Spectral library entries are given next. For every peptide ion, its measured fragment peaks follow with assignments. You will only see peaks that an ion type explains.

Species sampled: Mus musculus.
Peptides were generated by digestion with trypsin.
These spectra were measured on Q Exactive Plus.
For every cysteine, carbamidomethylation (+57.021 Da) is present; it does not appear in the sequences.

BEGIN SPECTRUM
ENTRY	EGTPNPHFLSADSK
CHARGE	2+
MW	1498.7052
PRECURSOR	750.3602
M/Z height Annotation
234.144 100.0 y2
1001.504 99.9 y9
212.103 65.9 internal PN
606.803 63.2 y11++
501.256 40.9 y9++
767.393 36.5 y7
741.355 33.9 precursor-H2O++
1212.597 33.4 y11
129.102 29.1 y1-H2O
904.448 25.6 y8
620.324 25.3 y6
147.113 24.8 y1
507.240 23.7 y5
452.729 16.9 y8++
184.107 16.1 internal PN-CO
216.134 15.4 y2-H2O
235.119 15.1 internal PH
1266.559 14.1 b12
1115.536 13.9 y10
187.071 13.5 b2
1248.550 13.5 b12-H2O
657.326 12.8 y12++
270.108 12.4 b3-H2O
169.061 12.2 b2-H2O
130.086 11.7 y1-NH3
715.311 10.9 b7-H2O
349.169 10.7 y3
733.330 10.7 b7
593.281 10.5 internal PNPHF
983.481 9.2 y9-H2O
420.212 8.8 y4
495.273 5.4 internal PHFL
1080.498 5.2 b10
862.379 5.1 b8-H2O
288.118 4.5 b3
648.319 4.5 y12-H2O++
446.216 4.4 internal PNPH
706.362 4.1 internal PNPHFL
880.389 4.1 b8
481.202 4.0 b5-H2O
199.108 3.9 internal TP
207.124 3.8 internal PH-CO
993.482 3.0 b9
159.076 2.6 a2
499.211 2.6 b5
END SPECTRUM
Confidence: almost certain, 99%

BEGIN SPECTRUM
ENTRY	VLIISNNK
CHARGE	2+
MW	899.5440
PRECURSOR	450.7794
M/Z height Annotation
86.097 100.0 imm(L/I)
185.165 56.1 a2
72.081 43.9 imm(V)
213.159 33.8 b2
462.229 30.0 y4
575.313 28.8 y5
688.396 24.8 y6
199.180 15.2 internal LI-CO
129.102 9.3 y1-H2O
261.155 6.8 y2
375.199 6.8 y3
227.175 6.4 internal LI
84.081 4.5 imm(K-NH3)
326.244 3.8 b3
445.203 3.7 y4-NH3
201.123 2.5 internal IS
202.081 2.3 internal SN
244.129 2.3 y2-NH3
147.113 2.0 y1
130.086 1.8 y1-NH3
801.484 1.8 y7
444.220 1.7 y4-H2O
316.124 1.5 internal SNN
END SPECTRUM
Confidence: almost certain, 99%

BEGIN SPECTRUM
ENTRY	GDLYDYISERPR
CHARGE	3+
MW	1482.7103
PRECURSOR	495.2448
M/Z height Annotation
599.795 100.0 y9++
460.751 96.4 y7++
518.264 89.8 y8++
136.076 70.9 imm(Y)
656.335 21.2 y10++
627.317 21.0 y5-NH3
175.119 19.5 y1
644.344 12.5 y5
272.171 10.8 y2
740.399 9.9 y6-NH3
428.274 9.3 y3
379.219 8.7 y6++
173.055 8.6 b2
END SPECTRUM
Confidence: almost certain, 99%